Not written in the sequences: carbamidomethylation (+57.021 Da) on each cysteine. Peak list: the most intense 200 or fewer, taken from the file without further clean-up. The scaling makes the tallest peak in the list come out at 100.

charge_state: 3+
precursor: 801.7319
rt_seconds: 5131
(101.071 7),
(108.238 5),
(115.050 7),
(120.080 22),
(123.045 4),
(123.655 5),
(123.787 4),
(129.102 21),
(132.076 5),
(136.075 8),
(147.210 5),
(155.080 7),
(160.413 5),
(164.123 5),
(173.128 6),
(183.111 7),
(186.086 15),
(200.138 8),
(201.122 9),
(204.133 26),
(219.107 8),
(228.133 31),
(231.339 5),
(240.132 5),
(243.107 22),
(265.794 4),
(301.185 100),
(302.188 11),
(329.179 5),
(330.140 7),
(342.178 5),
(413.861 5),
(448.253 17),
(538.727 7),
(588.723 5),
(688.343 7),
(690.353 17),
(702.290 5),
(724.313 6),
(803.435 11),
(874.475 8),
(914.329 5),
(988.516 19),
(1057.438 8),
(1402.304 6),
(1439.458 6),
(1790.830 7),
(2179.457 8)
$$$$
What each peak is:
204.133  y2 +GK
301.185  y3 +P
448.253  y4 +F
690.353  y6 +NQ
803.435  y7 +I
874.475  y8 +A
988.516  y9 +N
201.122  b2 +LS
129.102  y1-H2O
183.111  b2-H2O
240.132  b3-H2O
1057.438  b11-H2O
173.128  a2
115.050  int. GG
155.080  int. PG
186.086  int. GQ
200.138  int. LN-CO
228.133  int. LN
243.107  int. NQ
329.179  int. TLN
330.140  int. SGGQ
342.178  int. NLN
101.071  imm(Q)
120.080  imm(F)
302.188  y3 isotope
Best match: LSGGQSEEDATLNLNAINQFPGK
Posterior probability: 90%
Molecular formula: C102H163N29O38; Explained intensity: 76%; Backbone bonds with an ion: 8 of 22; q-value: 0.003; Protein match: Fructose-bisphosphate aldolase (bma-aldo-1, A0A0H5S7G0); Species: Brugia malayi; Observed mass: 2402.174 Da

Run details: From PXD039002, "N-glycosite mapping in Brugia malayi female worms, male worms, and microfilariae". The origin of the sample is Brugia malayi. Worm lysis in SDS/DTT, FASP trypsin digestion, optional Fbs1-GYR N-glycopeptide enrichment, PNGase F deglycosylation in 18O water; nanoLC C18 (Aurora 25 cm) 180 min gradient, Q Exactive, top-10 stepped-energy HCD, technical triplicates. Sample details: material: whole worms; time: adult female; treatment: PNGase F deglycosylation in 18O water; extract: total tryptic peptides (no enrichment). Protease: trypsin. Acquisition: HCD on Q Exactive.